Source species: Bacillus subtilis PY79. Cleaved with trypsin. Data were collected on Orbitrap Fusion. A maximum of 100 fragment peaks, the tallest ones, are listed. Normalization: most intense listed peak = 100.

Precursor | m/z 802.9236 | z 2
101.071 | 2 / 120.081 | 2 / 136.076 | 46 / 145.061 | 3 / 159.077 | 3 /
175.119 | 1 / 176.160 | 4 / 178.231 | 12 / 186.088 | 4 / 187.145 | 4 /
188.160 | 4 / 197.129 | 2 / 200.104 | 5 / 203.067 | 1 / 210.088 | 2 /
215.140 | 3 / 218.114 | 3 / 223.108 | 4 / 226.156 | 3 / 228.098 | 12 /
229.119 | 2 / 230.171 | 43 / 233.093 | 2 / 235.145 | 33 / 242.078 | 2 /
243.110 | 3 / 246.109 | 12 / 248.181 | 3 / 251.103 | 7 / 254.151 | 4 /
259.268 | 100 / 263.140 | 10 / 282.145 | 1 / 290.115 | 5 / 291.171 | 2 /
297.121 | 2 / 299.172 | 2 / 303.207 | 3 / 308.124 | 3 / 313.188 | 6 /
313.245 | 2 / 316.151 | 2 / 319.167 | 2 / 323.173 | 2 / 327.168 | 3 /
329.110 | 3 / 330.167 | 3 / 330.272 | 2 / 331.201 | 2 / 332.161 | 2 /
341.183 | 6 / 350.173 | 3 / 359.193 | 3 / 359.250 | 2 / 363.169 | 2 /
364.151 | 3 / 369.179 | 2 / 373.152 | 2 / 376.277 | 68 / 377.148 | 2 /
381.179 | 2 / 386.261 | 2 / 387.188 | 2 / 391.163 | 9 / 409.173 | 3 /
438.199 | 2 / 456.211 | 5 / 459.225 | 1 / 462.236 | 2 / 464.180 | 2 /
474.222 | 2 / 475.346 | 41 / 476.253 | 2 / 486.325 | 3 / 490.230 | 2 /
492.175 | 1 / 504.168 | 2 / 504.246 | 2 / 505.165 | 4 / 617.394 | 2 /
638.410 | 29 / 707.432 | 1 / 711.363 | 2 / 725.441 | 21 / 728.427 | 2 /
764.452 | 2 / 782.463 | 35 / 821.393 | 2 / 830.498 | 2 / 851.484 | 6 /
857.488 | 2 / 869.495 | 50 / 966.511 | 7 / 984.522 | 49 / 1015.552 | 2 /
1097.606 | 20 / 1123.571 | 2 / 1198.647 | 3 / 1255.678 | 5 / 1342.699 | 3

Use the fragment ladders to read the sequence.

A neutral mass of 1603.833 Da follows from the precursor at m/z 802.9236 with charge 2+.

For the y series, read from the C-terminus and start from water plus a proton (19.018):
y1 376.277: +357.259 = K(+229.16)
y2 475.346: +99.069 = V
y3 638.410: +163.064 = Y
y4 725.441: +87.031 = S
y5 782.463: +57.022 = G
y6 869.495: +87.032 = S
y7 984.522: +115.027 = D
y8 1097.606: +113.084 = L/I
y9 1198.647: +101.041 = T
y10 1255.678: +57.031 = G
y11 1342.699: +87.021 = S
End of the y ladder to MH+: 262.14 = a gap that fits V + Y (order open)

b series (read from the N-terminus; start 1.007, a proton):
b2 263.140: +262.133 = a gap that fits V + Y (order open)
b3 350.173: +87.033 = S

That gives [262.133 Da]SGTLDSGSYVK[+229.1629]; these steps do not settle the rest. Each L may be isoleucine.

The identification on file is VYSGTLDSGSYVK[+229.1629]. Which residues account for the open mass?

The gap of 262.133 is VY, calculated 262.132.
Its calculated mass is 1603.830 Da, and the precursor gives 1603.833.

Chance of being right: 0.99
Labelled peaks:
  376.277 y(1)
  475.346 y(2)
  638.410 y(3)
  725.441 y(4)
  782.463 y(5)
  869.495 y(6)
  984.522 y(7)
  1097.606 y(8)
  1198.647 y(9)
  1255.678 y(10)
  1342.699 y(11)
  263.140 b(2)
  350.173 b(3)
  359.250 y(1)-NH3
  707.432 y(4)-H2O
  764.452 y(5)-H2O
  851.484 y(6)-H2O
  966.511 y(7)-H2O
  332.161 b(3)-H2O
  490.230 b(5)-H2O
  235.145 a(2)
  145.061 int(SG)
  159.077 int(GT)
  187.145 int(TL-CO)
  197.129 int(TL-H2O)
  203.067 int(DS)
  215.140 int(TL)
  223.108 int(YS-CO)
  228.098 int(SGT-H2O)
  229.119 int(LD)
  233.093 int(YS-H2O)
  246.109 int(SGT)
  251.103 int(YS)
  290.115 int(YSG-H2O)
  308.124 int(YSG)
  316.151 int(LDS)
  330.167 int(TLD)
  359.193 int(SGTL)
  387.188 int(GTLD)
  409.173 int(YSGT)
  136.076 imm Y
  230.171 whole tag